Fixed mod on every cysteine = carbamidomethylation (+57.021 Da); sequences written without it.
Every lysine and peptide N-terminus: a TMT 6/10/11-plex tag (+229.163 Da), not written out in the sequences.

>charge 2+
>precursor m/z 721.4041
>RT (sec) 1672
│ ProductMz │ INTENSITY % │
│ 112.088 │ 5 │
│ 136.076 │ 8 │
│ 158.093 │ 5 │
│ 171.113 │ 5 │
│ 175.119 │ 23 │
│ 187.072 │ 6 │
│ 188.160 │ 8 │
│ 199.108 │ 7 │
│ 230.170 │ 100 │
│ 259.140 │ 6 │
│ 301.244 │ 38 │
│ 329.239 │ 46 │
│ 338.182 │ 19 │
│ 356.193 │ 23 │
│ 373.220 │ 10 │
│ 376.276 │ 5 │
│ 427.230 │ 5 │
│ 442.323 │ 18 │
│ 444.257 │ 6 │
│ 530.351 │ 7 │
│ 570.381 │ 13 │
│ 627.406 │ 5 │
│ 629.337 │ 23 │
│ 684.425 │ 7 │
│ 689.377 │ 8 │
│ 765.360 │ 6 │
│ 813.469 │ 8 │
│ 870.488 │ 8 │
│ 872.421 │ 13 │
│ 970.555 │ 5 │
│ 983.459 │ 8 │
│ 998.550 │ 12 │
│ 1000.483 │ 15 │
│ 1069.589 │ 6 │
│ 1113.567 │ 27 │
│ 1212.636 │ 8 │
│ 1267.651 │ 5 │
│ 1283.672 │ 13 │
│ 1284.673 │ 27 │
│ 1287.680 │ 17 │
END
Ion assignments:
ion	m/z
y1 +R	175.119
y3 +PT	373.220
y4 +A	444.257
y6 +GQ	629.337
y9 +GGE	872.421
y10 +Q	1000.483
y11 +I	1113.567
b1 +V	329.239
b2 +I	442.323
b3 +Q	570.381
b4 +G	627.406
b5 +G	684.425
b6 +E	813.469
b7 +G	870.488
b8 +Q	998.550
b9 +A	1069.589
y1-17	158.093
y2-17	259.140
y3-17	356.193
y4-17	427.230
y10-17	983.459
a1	301.244
a8	970.555
internal PT-28	171.113
internal GE	187.072
internal PT	199.108
Imm-R-17	112.088
cleaved tag	230.170
Proposed peptide: VIQGGEGQAPTR
Chance of being right: 99%
Alternative assignments: none found
Monoisotopic mass: 1440.7888 Da; Share of listed intensity explained: 77%; Bond coverage: 10 of 11; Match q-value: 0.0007; Source protein: Acetyl-CoA acetyltransferase, mitochondrial (Acat1, Q8QZT1); Observed mass: 1440.794 Da; Termini: one end was not made by the enzyme

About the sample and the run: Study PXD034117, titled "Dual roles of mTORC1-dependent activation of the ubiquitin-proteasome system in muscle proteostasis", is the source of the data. Sample from Mus musculus. Experimental condition: material: skeletal muscle. The proteins were cleaved with trypsin. The instrument used was Q Exactive HF.